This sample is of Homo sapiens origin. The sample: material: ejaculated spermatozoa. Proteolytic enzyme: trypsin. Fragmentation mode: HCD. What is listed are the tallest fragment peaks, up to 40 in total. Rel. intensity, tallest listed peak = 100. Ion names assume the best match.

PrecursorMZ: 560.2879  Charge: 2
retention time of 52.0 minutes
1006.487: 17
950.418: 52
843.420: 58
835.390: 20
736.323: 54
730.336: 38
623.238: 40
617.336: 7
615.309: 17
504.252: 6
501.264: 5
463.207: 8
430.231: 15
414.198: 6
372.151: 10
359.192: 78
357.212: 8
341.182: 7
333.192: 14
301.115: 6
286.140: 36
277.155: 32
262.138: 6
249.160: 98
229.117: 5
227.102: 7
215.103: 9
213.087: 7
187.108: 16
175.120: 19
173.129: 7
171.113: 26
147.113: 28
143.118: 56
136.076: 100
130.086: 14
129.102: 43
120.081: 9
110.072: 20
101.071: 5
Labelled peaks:
| m/z | ion |
|---|---|
| 147.113 | y1 |
| 262.138 | y2 |
| 359.192 | y3 |
| 430.231 | y4 |
| 501.264 | y5 |
| 615.309 | y6 |
| 730.336 | y7 |
| 843.420 | y8 |
| 1006.487 | y9 |
| 277.155 | b2 |
| 129.102 | y1-H2O |
| 130.086 | y1-NH3 |
| 341.182 | y3-H2O |
| 249.160 | a2 |
| 213.087 | int. PD |
| 229.117 | int. ID |
| 301.115 | int. DNA |
| 372.151 | int. DNAA |
| 414.198 | int. IDNA |
| 136.076 | imm(Y) |
Peptide matches: {"LYIDNAAPDK": "confident, 99%"}
Modifications: none | Formula: C50H78N12O17 | Monoisotopic mass: 1118.5608 Da | Protein's organism: Homo sapiens | Measured neutral mass: 1118.561 Da | Stretches of unproven order: none
Probable second peptide in the scan: AVDVLC[+57.0215]QC[+57.0215]R/2 at m/z 560.76, with b2 171.113, y1 175.120, b3 286.140, y3 463.207, y4 623.238, y5 736.323, y6 835.390, y7 950.418